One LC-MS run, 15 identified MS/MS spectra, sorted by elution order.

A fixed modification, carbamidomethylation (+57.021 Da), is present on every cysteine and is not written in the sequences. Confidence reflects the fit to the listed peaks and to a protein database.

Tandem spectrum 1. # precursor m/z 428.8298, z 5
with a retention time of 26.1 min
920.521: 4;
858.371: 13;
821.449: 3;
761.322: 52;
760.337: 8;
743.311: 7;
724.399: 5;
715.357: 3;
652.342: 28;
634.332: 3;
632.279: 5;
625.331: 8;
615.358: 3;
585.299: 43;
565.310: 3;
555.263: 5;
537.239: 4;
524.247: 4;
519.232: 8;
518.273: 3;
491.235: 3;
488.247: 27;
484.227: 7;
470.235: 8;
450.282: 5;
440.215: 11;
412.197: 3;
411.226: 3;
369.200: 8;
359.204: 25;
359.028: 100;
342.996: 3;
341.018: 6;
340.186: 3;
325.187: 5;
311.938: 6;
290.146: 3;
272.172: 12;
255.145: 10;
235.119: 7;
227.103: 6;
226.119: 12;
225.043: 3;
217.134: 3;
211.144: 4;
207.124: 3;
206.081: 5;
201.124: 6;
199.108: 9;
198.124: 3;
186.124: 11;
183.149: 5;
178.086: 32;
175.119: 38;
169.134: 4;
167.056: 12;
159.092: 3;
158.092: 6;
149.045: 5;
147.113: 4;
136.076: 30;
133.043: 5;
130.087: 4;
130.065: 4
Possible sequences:
* VGKPQVDPVPHGTGSVPESPR: good, 90%
Stretches of unproven order: V1-D7, P10-V16
Fragment ions: {"158.092": "y1-NH3", "175.119": "y1", "255.145": "y2-NH3", "272.172": "y2", "325.187": "internal PQV", "359.204": "y3", "411.226": "b8²⁺", "440.215": "internal PQVD", "470.235": "y4-H2O", "488.247": "y4", "537.239": "internal PHGTGS", "585.299": "y5", "724.399": "b7", "821.449": "b8", "920.521": "b9"}

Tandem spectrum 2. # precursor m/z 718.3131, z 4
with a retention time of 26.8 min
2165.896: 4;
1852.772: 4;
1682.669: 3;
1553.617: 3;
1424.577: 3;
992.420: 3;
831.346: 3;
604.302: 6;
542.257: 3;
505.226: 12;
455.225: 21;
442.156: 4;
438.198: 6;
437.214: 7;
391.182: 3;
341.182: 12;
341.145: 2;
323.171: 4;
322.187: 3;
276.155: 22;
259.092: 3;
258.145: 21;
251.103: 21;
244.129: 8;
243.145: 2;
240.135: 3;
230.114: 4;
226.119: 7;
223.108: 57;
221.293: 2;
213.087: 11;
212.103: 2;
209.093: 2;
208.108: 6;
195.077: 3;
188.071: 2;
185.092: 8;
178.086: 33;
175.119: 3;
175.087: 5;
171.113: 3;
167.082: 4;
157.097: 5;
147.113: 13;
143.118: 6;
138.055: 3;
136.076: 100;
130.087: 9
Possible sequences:
* YSPDKNPSEGLEENYCRNPDNDEK: good, 90%
Species: Equus caballus; Stretches of unproven order: Y1-S2, P3-N6, P7-E9, G10-L11, N14-R17, N18-D20
Fragment ions: {"130.087": "y1-NH3", "136.076": "Y immonium", "143.118": "internal GL-CO", "147.113": "y1", "157.097": "internal SP-CO", "167.082": "internal SP-H2O", "171.113": "internal GL", "185.092": "internal SP", "212.103": "internal NP", "213.087": "internal PD", "223.108": "a2", "243.145": "internal KN", "244.129": "internal DK", "251.103": "b2", "258.145": "y2-H2O", "259.092": "internal EE", "276.155": "y2", "341.182": "internal PDK", "391.182": "y3", "442.156": "internal PDND", "455.225": "internal PDKN", "505.226": "y4", "831.346": "y7", "1424.577": "y11", "1553.617": "y12", "1682.669": "y13", "1852.772": "y15", "2165.896": "y18"}

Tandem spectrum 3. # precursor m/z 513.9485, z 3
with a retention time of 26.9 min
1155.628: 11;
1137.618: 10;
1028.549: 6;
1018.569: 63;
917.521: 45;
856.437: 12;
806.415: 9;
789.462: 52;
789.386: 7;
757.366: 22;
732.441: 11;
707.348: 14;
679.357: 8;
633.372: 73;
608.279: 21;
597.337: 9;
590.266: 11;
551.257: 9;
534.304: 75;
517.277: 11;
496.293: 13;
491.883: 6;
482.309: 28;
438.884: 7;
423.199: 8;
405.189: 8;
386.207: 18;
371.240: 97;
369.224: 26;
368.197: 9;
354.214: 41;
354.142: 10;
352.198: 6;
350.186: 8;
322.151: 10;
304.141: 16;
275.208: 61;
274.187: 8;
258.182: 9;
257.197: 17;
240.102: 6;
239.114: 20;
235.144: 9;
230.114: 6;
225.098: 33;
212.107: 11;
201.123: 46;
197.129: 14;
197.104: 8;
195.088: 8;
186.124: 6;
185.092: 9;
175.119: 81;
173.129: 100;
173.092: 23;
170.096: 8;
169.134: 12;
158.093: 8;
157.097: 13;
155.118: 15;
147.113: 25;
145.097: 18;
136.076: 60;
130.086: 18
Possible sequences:
* LSPSHTQGVVYPVR: firm, 99%
Species: Equus caballus; Stretches of unproven order: L1-S2, P3-S4
Fragment ions: {"136.076": "Y immonium", "157.097": "internal GV", "158.093": "y1-NH3", "169.134": "internal PV-CO", "173.129": "a2", "175.119": "y1", "185.092": "internal SP", "186.124": "y3²⁺", "197.104": "internal SH-CO", "197.129": "internal PV", "201.123": "b2", "225.098": "internal SH", "230.114": "internal TQ", "239.114": "internal HT", "274.187": "y2", "304.141": "internal PSH-H2O", "322.151": "internal PSH", "354.214": "y3-NH3", "371.240": "y3", "386.207": "internal TQGV", "423.199": "internal PSHT", "517.277": "y4-NH3", "534.304": "y4", "551.257": "internal PSHTQ", "608.279": "internal PSHTQG", "633.372": "y5", "732.441": "y6", "789.462": "y7", "917.521": "y8", "1018.569": "y9", "1137.618": "y10-H2O", "1155.628": "y10"}

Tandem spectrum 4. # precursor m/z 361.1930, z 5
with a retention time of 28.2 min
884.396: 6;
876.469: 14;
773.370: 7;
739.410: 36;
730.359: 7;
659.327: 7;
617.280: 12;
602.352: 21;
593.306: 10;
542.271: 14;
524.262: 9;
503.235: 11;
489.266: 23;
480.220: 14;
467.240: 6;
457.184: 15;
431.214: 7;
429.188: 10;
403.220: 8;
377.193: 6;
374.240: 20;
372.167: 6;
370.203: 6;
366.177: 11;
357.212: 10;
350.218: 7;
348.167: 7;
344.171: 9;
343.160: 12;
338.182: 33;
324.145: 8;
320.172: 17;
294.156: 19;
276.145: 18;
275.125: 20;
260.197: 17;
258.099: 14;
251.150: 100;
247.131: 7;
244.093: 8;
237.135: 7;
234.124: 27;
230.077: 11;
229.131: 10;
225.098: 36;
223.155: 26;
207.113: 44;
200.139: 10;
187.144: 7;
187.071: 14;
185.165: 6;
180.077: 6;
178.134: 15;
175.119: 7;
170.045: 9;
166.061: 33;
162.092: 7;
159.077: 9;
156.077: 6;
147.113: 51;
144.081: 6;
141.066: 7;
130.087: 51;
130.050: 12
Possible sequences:
* VLHSFGEGVHHLDNLK: firm, 99%
Stretches of unproven order: V1-H3, S4-V9
Fragment ions: {"130.087": "y1-NH3", "147.113": "y1", "185.165": "a2", "244.093": "internal GEG", "260.197": "y2", "294.156": "internal GVH", "320.172": "internal LHS-H2O", "338.182": "internal LHS", "343.160": "internal LDN", "350.218": "b3", "357.212": "y3-NH3", "366.177": "internal HLD", "372.167": "internal HSF", "374.240": "y3", "429.188": "internal HSFG", "431.214": "internal GVHH", "480.220": "internal HLDN", "489.266": "y4", "503.235": "internal HHLD", "602.352": "y5", "739.410": "y6", "876.469": "y7"}

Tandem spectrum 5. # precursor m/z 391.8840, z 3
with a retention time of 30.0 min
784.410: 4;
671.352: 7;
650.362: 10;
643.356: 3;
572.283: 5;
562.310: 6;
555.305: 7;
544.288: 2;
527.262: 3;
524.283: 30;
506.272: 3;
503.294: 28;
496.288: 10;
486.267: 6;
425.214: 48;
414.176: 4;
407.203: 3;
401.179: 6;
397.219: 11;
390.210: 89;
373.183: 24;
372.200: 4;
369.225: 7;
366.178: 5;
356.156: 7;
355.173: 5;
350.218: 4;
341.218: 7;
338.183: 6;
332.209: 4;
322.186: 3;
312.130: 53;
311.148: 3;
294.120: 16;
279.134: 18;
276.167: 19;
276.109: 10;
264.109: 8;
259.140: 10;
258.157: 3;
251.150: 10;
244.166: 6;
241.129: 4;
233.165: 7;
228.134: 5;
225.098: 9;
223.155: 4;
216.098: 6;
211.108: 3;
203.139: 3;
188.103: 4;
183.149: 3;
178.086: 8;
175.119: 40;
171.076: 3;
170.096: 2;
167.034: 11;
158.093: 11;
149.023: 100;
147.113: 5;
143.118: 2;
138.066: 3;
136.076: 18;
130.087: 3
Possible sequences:
* SSHLVFINTR: firm, 99%
Species: Equus caballus; Stretches of unproven order: S1-H3
Fragment ions: {"158.093": "y1-NH3", "175.119": "y1", "188.103": "internal NT-CO", "216.098": "internal NT", "223.155": "internal HL-CO", "225.098": "internal SH", "228.134": "internal IN", "251.150": "internal HL", "258.157": "y2-H2O", "259.140": "y2-NH3", "276.167": "y2", "294.120": "b3-H2O", "312.130": "b3", "338.183": "internal SHL", "350.218": "internal HLV", "372.200": "y3-H2O", "373.183": "y3-NH3", "390.210": "y3", "397.219": "a4", "407.203": "b4-H2O", "425.214": "b4", "486.267": "y4-NH3", "496.288": "a5", "503.294": "y4", "506.272": "b5-H2O", "524.283": "b5", "643.356": "a6", "650.362": "y5", "671.352": "b6"}

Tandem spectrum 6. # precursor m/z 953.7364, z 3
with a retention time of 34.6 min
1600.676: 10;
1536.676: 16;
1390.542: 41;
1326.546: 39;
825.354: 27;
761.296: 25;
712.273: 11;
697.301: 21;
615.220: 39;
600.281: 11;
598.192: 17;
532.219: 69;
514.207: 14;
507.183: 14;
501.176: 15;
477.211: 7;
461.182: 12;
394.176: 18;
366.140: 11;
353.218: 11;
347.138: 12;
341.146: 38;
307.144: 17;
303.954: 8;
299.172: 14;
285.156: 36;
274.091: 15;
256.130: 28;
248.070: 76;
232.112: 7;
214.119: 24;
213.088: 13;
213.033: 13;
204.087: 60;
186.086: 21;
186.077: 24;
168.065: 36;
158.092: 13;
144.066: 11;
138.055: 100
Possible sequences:
* SCVNAIPDQCNPLPCKEDGYM[Oxidation]SCK: good, 90%
Species: Equus caballus; Stretches of unproven order: S1-C2, I6-N11, P12-L13, P14-D18, G19-M21, C23-K24
Fragment ions: {"248.070": "b2", "285.156": "internal VNA", "299.172": "internal NAI", "307.144": "y2", "341.146": "internal PDQ", "347.138": "b3", "394.176": "y3", "461.182": "b4", "477.211": "y4-CH4SO", "501.176": "internal PDQC", "514.207": "b5-H2O", "532.219": "b5", "615.220": "internal PDQCN", "697.301": "y6-CH4SO", "712.273": "internal PDQCNP", "761.296": "y6", "1326.546": "y11-CH4SO", "1390.542": "y11", "1536.676": "y13-CH4SO", "1600.676": "y13"}

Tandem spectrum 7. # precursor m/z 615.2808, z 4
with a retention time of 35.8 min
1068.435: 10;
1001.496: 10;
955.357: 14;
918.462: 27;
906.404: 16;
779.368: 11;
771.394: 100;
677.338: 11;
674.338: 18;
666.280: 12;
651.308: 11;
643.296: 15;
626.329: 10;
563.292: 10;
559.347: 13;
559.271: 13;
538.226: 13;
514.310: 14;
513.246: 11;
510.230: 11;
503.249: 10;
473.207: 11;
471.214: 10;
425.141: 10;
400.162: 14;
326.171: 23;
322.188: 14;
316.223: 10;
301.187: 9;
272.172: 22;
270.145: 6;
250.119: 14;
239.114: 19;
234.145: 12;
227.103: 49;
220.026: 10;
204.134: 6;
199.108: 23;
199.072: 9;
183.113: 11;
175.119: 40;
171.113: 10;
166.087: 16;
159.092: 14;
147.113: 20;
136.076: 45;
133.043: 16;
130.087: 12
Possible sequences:
* LGDDHLQCEPEVM[Oxidation]FPCGRPGK: firm, 99%
Species: Equus caballus; Stretches of unproven order: L1-G2, D3-H5, C8-E9, P10-M13, G17-R18
Fragment ions: {"130.087": "y1-NH3", "133.043": "C(cam) immonium", "147.113": "y1", "171.113": "b2", "204.134": "y2", "301.187": "y3", "326.171": "internal PEV", "425.141": "internal GDDH", "471.214": "internal PCGR", "473.207": "internal PEVM[Oxidation]", "510.230": "a5", "514.310": "y5", "538.226": "b5", "651.308": "b6", "674.338": "y6", "771.394": "y7", "779.368": "b7", "918.462": "y8", "1001.496": "y9-CH4SO", "1068.435": "b9"}
Apparently also in the isolation window: FDHLITNVNDNYQPR, charge 3, m/z 615.97; its peaks: y1 175.119, y2 272.172, b3 400.162, b4 513.246, y4 563.292, b5 626.329, y5 677.338, y7 906.404

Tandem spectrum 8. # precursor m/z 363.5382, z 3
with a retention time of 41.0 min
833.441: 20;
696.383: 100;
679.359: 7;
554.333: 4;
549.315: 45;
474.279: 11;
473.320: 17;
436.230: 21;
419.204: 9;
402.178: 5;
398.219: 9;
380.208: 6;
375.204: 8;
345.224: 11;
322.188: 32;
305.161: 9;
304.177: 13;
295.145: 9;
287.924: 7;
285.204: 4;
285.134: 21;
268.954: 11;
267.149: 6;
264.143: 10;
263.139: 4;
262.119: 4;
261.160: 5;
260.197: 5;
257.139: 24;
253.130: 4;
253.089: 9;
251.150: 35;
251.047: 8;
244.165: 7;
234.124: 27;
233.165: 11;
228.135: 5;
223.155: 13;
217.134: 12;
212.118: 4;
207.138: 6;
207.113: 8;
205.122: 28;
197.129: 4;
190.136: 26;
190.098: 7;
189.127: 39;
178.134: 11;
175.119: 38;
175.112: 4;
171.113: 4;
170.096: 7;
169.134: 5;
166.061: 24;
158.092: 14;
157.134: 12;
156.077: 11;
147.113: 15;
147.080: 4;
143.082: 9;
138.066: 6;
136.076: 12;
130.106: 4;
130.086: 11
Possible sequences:
* AALHFLNFR: firm, 99%
Species: Equus caballus; Stretches of unproven order: none
Fragment ions: {"143.082": "b2", "158.092": "y1-NH3", "175.119": "y1", "304.177": "y2-H2O", "305.161": "y2-NH3", "322.188": "y2", "375.204": "internal FLN", "398.219": "internal LHF", "419.204": "y3-NH3", "436.230": "y3", "549.315": "y4", "679.359": "y5-NH3", "696.383": "y5", "833.441": "y6"}

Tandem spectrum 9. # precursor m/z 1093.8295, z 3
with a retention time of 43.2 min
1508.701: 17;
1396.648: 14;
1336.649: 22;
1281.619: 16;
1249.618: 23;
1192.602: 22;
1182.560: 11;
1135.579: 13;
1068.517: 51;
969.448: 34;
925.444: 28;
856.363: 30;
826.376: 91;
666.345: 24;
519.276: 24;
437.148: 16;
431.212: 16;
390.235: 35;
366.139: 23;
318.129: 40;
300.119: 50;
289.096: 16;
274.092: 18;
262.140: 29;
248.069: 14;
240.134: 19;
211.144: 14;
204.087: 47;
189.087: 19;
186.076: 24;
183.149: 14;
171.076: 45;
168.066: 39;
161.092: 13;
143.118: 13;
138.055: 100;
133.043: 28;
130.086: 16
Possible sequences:
* STELCAGHLVGGVDSCQGDSGGPLVCFEKDK: firm, 99%
Species: Equus caballus; Stretches of unproven order: S1-T2, C5-H8, S15-Q17, G18-D19, P23-L24, D30-K31
Fragment ions: {"130.086": "y1-NH3", "133.043": "C(cam) immonium", "161.092": "a2", "171.076": "b2-H2O", "183.149": "internal PL-CO", "189.087": "b2", "211.144": "internal PL", "248.069": "internal SC", "262.140": "y2", "289.096": "internal CQ", "300.119": "b3-H2O", "318.129": "b3", "390.235": "y3", "431.212": "b4", "437.148": "internal CFE", "519.276": "y4", "666.345": "y5", "826.376": "y6", "856.363": "b8", "925.444": "y7", "969.448": "b9", "1068.517": "b10", "1135.579": "y9", "1182.560": "b12", "1192.602": "y10", "1249.618": "y11", "1281.619": "b13", "1336.649": "y12", "1396.648": "b14", "1508.701": "y14"}

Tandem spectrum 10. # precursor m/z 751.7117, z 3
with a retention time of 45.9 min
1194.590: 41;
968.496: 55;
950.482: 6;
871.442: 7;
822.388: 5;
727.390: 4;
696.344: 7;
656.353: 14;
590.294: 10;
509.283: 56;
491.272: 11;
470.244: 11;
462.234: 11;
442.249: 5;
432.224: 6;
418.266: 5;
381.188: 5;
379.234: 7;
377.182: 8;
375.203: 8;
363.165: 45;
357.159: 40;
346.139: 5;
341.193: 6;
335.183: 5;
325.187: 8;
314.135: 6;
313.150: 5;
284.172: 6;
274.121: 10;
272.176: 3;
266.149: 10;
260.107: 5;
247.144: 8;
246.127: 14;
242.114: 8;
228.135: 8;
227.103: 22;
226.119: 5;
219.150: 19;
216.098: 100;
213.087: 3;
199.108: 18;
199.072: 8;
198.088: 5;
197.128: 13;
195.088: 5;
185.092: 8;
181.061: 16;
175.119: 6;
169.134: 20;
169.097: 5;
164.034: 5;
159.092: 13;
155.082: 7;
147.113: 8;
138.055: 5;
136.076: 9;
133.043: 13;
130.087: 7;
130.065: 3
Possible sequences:
* SQFVQPVCLPEPGSAFPAGHK: firm, 99%
Species: Equus caballus; Stretches of unproven order: S1-Q2, P6-L9, P10-E11, G13-S14, P17-A18
Fragment ions: {"130.087": "y1-NH3", "133.043": "C(cam) immonium", "147.113": "y1", "155.082": "internal PG", "169.097": "internal PA", "169.134": "internal PV-CO", "195.088": "internal GH", "197.128": "internal PV", "198.088": "b2-H2O", "199.072": "b2-NH3", "199.108": "internal PE-CO", "216.098": "b2", "219.150": "internal FV-CO", "226.119": "internal QP", "227.103": "internal PE", "228.135": "internal VQ", "242.114": "internal PGS", "246.127": "internal CL-CO", "247.144": "internal FV", "260.107": "internal VC", "274.121": "internal CL", "284.172": "y2", "313.150": "internal PGSA", "325.187": "internal VQP", "341.193": "y3", "346.139": "b3-NH3", "357.159": "internal PVC", "363.165": "b3", "375.203": "internal QFV", "462.234": "b4", "470.244": "internal PVCL", "509.283": "y5", "590.294": "b5", "656.353": "y6", "696.344": "internal PVCLPE", "727.390": "y7", "871.442": "y9", "950.482": "y10-H2O", "968.496": "y10", "1194.590": "y12"}

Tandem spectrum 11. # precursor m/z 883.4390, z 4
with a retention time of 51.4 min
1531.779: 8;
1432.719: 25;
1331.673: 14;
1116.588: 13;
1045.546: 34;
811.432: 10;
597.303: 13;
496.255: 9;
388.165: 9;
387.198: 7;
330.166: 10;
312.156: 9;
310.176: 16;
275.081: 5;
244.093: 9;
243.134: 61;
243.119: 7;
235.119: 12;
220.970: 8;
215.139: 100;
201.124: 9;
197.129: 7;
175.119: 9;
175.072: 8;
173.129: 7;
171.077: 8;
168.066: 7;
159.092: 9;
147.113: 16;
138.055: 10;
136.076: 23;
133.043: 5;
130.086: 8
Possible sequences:
* IESSSSSLANGHTLDLNCLVTSQAPHTITWYK: good, 90%
Species: Equus caballus; Stretches of unproven order: I1-E2, S4-L19, S22-Q23, P25-H26, T27-I28
Fragment ions: {"130.086": "y1-NH3", "133.043": "C(cam) immonium", "136.076": "Y immonium", "147.113": "y1", "159.092": "W immonium", "173.129": "internal SL-CO", "175.072": "internal SS", "201.124": "internal SL", "215.139": "a2", "235.119": "internal PH", "243.134": "b2", "275.081": "internal NC", "310.176": "y2", "312.156": "b3-H2O", "330.166": "b3", "388.165": "internal LNC", "496.255": "y3", "597.303": "y4", "811.432": "y6", "1045.546": "y8", "1116.588": "y9", "1331.673": "y11", "1432.719": "y12", "1531.779": "y13"}

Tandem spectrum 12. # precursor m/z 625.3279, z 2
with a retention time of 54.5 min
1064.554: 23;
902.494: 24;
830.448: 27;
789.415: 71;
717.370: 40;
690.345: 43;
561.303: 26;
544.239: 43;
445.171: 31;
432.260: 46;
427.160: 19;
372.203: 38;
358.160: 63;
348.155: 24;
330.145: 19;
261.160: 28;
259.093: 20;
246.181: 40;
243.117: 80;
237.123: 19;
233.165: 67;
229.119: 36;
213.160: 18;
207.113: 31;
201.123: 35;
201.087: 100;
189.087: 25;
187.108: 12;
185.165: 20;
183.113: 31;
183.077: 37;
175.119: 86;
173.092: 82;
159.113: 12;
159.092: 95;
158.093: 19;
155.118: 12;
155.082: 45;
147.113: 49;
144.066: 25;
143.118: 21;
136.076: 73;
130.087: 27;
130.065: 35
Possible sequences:
* EAFIVEEWVK: firm, 99%
Species: Equus caballus; Stretches of unproven order: E1-A2
Fragment ions: {"130.087": "y1-NH3", "147.113": "y1", "159.092": "W immonium", "173.092": "a2", "183.077": "b2-H2O", "201.087": "b2", "246.181": "y2", "330.145": "b3-H2O", "348.155": "b3", "358.160": "internal VEE", "427.160": "internal EEW-H2O", "432.260": "y3", "445.171": "internal EEW", "544.239": "internal VEEW", "561.303": "y4", "690.345": "y5", "789.415": "y6", "902.494": "y7"}

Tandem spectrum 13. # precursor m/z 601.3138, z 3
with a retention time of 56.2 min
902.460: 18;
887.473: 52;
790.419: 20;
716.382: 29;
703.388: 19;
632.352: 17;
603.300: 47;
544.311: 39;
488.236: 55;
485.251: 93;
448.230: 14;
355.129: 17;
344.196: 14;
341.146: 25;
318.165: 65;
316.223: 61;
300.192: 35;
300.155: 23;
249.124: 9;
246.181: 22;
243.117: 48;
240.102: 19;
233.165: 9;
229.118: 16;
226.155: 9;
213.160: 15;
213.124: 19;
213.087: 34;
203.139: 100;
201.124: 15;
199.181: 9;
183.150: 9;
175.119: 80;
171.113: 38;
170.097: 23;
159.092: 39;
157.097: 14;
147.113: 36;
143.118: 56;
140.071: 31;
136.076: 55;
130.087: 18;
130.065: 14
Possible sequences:
* GLFTGVPDQPSAAISWR: good, 90%
Species: Equus caballus; Stretches of unproven order: G1-L2, F3-Q9, A13-I14, S15-W16
Fragment ions: {"143.118": "a2", "159.092": "W immonium", "171.113": "b2", "175.119": "y1", "341.146": "internal PDQ", "448.230": "y3", "632.352": "y5", "703.388": "y6", "790.419": "y7", "887.473": "y8"}

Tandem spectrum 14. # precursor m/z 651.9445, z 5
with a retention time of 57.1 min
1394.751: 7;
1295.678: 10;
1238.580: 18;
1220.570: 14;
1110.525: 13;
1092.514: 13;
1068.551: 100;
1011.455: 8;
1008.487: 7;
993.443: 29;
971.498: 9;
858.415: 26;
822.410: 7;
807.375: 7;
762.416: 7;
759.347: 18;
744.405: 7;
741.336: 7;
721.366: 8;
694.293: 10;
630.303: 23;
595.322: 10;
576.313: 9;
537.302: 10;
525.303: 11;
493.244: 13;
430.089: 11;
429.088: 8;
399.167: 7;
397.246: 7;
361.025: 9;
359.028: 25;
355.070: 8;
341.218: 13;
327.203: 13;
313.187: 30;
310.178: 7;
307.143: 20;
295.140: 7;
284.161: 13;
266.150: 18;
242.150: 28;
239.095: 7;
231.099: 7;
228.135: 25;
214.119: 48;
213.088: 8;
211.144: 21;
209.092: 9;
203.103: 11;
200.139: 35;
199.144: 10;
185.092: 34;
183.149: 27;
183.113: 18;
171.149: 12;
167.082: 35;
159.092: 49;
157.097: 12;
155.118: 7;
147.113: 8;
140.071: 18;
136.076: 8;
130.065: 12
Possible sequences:
* ETWTGHIGEVQPSVLQVVNLPIVEHSVCK: firm, 99%
Species: Equus caballus; Stretches of unproven order: E1-T2, W3-E9, P12-V17, N19-L20, S26-V27
Fragment ions: {"147.113": "y1", "157.097": "internal PS-CO", "159.092": "W immonium", "167.082": "internal PS-H2O", "171.149": "internal VV-CO", "183.149": "internal LP-CO", "185.092": "internal PS", "199.144": "internal VV", "200.139": "internal VQ-CO", "203.103": "a2", "211.144": "internal LP", "213.088": "b2-H2O", "214.119": "internal VN", "228.135": "internal VQ", "231.099": "b2", "242.150": "internal LQ", "266.150": "internal PSV-H2O", "284.161": "internal PSV", "307.143": "y2", "313.187": "internal VVN", "327.203": "internal QVV", "341.218": "internal VLQ", "397.246": "internal PSVL", "399.167": "b3-H2O", "493.244": "y4", "525.303": "internal PSVLQ", "576.313": "internal PIVEH", "630.303": "y5", "694.293": "b6-H2O", "741.336": "y6-H2O", "759.347": "y6", "807.375": "b7-H2O", "858.415": "y7", "971.498": "y8", "993.443": "b9-H2O", "1011.455": "b9", "1068.551": "y9", "1092.514": "b10-H2O", "1110.525": "b10", "1220.570": "b11-H2O", "1238.580": "b11", "1295.678": "y11", "1394.751": "y12"}

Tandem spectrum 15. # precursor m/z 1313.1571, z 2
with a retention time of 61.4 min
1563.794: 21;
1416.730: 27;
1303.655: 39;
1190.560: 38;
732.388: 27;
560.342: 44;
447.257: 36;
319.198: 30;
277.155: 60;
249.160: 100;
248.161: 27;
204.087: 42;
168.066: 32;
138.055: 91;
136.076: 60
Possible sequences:
* YILSGDGAGDLFIINENTGDIQATK: good, 90%
Species: Equus caballus; Stretches of unproven order: Y1-I2, L3-L11, N15-T18, G19-D20, T24-K25
Fragment ions: {"136.076": "Y immonium", "248.161": "y2", "249.160": "a2", "277.155": "b2", "319.198": "y3", "447.257": "y4", "560.342": "y5", "732.388": "y7", "1190.560": "y11", "1303.655": "y12", "1416.730": "y13", "1563.794": "y14"}

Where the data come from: The sample under study is from Equus caballus. Sample details: material: synovial fluid; health: osteoarthritis; extract: ProteoMiner low-abundance protein enrichment, on-bead tryptic digest. The peptides result from digestion with trypsin. The measurements were made on Q Exactive.